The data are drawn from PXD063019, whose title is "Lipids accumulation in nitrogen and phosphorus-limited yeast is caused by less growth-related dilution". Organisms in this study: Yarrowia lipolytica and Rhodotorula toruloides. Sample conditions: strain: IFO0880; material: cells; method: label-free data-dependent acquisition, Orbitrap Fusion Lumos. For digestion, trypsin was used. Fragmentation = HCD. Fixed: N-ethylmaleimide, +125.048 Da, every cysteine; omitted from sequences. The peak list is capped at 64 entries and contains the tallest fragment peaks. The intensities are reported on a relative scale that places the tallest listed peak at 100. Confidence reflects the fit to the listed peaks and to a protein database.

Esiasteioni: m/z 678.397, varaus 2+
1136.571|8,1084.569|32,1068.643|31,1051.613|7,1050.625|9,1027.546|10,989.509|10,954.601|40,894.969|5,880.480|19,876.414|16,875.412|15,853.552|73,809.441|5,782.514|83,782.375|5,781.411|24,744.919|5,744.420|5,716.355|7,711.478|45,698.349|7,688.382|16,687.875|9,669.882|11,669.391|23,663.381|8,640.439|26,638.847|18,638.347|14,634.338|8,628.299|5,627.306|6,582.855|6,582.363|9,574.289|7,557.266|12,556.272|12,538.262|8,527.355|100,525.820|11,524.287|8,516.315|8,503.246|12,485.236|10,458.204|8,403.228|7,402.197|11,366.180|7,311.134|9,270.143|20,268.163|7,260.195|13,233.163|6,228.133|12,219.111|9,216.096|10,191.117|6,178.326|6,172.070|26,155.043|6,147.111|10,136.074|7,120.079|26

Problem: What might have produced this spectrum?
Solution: SSLNTAAAIPGLLK, 0.99

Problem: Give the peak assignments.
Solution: 147.111 y1, 260.195 y2, 527.355 y5, 640.439 y6, 711.478 y7, 782.514 y8, 853.552 y9, 954.601 y10, 1068.643 y11, 402.197 b4, 503.246 b5, 574.289 b6, 716.355 b8, 1050.625 y11-H2O, 1051.613 y11-NH3, 525.820 y11-H2O++, 582.363 y12-H2O++, 582.855 y12-NH3++, 270.143 b3-H2O, 485.236 b5-H2O, 556.272 b6-H2O, 627.306 b7-H2O, 628.299 b7-NH3, 698.349 b8-H2O, 669.391 precursor-H2O++, 669.882 precursor-NH3++, 216.096 int NT, 228.133 int LN
Another precursor seems to contribute: GNVGFVFTSADLK [z=2] - 172.070 b2, 634.338 y6, 781.411 y7, 880.480 y8, 1027.546 y9, 1084.569 y10